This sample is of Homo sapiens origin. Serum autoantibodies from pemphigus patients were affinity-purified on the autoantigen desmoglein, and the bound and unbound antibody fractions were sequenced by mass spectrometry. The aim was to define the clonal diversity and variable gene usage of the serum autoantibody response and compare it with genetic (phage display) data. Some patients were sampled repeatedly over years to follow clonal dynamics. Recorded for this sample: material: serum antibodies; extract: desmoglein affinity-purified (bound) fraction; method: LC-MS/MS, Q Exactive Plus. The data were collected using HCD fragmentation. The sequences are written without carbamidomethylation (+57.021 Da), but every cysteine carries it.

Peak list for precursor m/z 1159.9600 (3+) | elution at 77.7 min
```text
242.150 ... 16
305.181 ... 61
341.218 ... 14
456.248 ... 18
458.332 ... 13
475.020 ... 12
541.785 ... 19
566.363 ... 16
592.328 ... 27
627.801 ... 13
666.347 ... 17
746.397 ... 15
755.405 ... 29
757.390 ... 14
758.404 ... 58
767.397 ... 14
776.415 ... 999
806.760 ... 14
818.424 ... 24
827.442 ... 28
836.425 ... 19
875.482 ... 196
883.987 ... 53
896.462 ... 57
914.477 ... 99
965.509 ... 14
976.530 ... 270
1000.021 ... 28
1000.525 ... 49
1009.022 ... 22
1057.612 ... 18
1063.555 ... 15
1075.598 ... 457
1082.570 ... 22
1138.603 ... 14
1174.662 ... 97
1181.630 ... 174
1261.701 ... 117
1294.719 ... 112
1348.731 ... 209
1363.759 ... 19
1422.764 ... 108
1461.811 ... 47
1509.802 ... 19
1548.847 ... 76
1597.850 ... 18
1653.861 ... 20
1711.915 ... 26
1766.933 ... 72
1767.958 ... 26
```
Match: ALTSGVHTFPAVLQSSGLYSLSSVVTVPSSSLGTK - 0.99
Molecular formula: C155H253N39O51; Intensity explained: 94%; Backbone bonds with an ion: 21 of 34; Stretches of unproven order: A1-H7, P10-A11, S16-G17, P28-S29, S30-L32, G33-K35
What each peak is: 305.181: y3; 592.328: y6; 776.415: y8; 875.482: y9; 976.530: y10; 1075.598: y11; 1174.662: y12; 1261.701: y13; 1348.731: y14; 1461.811: y15; 1548.847: y16; 1711.915: y17; 666.347: b7; 767.397: b8; 914.477: b9; 1082.570: b11; 541.785: b11^2+; 1181.630: b12; 1294.719: b13; 1422.764: b14; 1509.802: b15; 755.405: b15^2+; 1653.861: b17; 827.442: b17^2+; 1766.933: b18; 883.987: b18^2+; 965.509: b19^2+; 1009.022: b20^2+; 758.404: y8-18; 896.462: b9-18; 746.397: b15-18^2+; 818.424: b17-18^2+; 1000.021: b20-18^2+; 242.150: int. LQ; 341.218: int. VLQ; 1000.525: b20-18^2+ isotope